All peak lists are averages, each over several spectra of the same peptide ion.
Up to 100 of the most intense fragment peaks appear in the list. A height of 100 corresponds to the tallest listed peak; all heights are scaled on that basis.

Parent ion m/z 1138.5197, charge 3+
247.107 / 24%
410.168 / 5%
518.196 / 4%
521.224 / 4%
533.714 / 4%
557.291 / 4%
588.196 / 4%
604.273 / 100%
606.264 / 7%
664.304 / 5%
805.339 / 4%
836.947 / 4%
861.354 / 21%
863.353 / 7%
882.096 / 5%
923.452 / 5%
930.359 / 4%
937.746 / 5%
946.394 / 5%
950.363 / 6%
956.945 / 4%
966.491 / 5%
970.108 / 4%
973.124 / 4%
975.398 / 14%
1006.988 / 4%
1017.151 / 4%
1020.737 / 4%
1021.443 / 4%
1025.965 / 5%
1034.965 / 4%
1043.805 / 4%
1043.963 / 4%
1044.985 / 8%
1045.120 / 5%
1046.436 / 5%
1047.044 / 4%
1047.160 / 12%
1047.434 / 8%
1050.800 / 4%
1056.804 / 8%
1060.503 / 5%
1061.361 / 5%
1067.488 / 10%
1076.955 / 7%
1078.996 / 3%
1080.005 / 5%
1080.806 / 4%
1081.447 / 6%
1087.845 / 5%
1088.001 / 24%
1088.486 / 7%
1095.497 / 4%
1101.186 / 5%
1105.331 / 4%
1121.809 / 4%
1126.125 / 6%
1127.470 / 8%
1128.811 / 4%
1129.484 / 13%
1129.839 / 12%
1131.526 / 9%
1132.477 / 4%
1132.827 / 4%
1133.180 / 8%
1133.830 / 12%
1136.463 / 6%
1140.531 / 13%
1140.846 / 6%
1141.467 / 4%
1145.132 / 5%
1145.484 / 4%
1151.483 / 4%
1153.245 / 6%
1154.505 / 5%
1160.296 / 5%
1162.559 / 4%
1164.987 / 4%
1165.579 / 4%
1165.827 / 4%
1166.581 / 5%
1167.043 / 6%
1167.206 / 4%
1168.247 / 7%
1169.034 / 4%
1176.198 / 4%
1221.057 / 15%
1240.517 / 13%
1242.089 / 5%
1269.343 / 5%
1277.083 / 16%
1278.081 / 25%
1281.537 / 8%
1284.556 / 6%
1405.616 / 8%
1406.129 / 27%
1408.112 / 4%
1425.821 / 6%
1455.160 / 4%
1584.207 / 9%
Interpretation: QSTTTDTC(cam)SVSLPIHVANSSSPPANPC(cam)PPYPM (confidence 0.90)
PTMs: carbamidomethylation on C8 and carbamidomethylation on C27; Molecular formula: C144H225N39O51S3; Explained intensity: 34%; Bonds covered: 11 of 31
Assignments:
247.107 y2 +PM
410.168 y3 +Y
604.273 y5 +PP
861.354 y7 +PC(cam)
975.398 y8 +N
1046.436 y9 +A
1240.517 y11 +PP
1167.043 y22(2+)
1081.447 b10
1281.537 b12 +SL
956.945 b18(2+)
1043.963 b20(2+) +SS
1277.083 b25(2+)
1405.616 b27(2+) +PC(cam)
1584.207 b30(2+) +PPY
1034.965 b20-H2O(2+)
1078.996 b21-NH3(2+)
1132.827 precursor-NH3(3+)
518.196 internal C(cam)PPY
1133.180 precursor-NH3(3+) iso1

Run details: The analysed material came from Zea mays. The peptide ions were fragmented by CID.